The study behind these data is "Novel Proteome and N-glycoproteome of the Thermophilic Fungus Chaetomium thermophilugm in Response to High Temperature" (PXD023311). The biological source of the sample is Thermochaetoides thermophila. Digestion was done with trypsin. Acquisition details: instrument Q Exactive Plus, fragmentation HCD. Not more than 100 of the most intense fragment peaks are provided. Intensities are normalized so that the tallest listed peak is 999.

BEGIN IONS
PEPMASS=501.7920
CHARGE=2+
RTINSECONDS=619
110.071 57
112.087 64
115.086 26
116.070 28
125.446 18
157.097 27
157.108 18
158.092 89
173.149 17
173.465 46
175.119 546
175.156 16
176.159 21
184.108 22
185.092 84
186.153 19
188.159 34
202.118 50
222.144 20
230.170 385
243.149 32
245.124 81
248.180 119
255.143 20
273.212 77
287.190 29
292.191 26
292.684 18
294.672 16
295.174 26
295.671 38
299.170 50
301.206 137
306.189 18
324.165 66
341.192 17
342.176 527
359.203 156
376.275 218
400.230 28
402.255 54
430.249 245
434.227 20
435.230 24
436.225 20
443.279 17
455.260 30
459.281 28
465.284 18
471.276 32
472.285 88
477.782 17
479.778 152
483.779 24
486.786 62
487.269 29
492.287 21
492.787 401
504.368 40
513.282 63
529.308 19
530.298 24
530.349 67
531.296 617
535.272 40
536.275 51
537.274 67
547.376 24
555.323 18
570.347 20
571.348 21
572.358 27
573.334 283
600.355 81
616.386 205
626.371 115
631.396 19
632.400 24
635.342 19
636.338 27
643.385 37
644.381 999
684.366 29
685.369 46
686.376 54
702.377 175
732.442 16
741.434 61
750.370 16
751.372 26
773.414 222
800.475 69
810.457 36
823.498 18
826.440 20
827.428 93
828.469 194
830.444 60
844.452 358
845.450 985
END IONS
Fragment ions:
175.119 → y1 +R
359.203 → y3 +PS
472.285 → y4 +L
573.334 → y5 +T
702.377 → y6 +E
301.206 → b1 +(+229.16)-A
430.249 → b2 +E
531.296 → b3 +T
644.381 → b4 +L
741.434 → b5 +P
828.469 → b6 +S
157.108 → y1-H2O
158.092 → y1-NH3
245.124 → y2-NH3
341.192 → y3-H2O
342.176 → y3-NH3
455.260 → y4-NH3
555.323 → y5-H2O
684.366 → y6-H2O
513.282 → b3-H2O
626.371 → b4-H2O
810.457 → b6-H2O
273.212 → a1
402.255 → a2
616.386 → a4
800.475 → a6
492.787 → parent-H2O²⁺
157.097 → internal-PS-CO
185.092 → internal-PS
112.087 → immonium R-NH3
230.170 → intact tag
Assignment: (+229.16)-AETLPSR
Match confidence: very strong, 99%
PTMs: a TMT 6/10/11-plex tag on the N-terminus
Theoretical neutral mass: 1001.5708 Da
Error: -1.4 ppm
Intensity explained: 59%
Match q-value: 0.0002
Protein: Guanine nucleotide exchange factor synembryn-like protein (CTHT_0058870, G0SCZ0)
Position in protein: 315-321
Organism: Chaetomium thermophilum
Neutral mass: 1001.569 Da
Order not fixed by the main ion series: none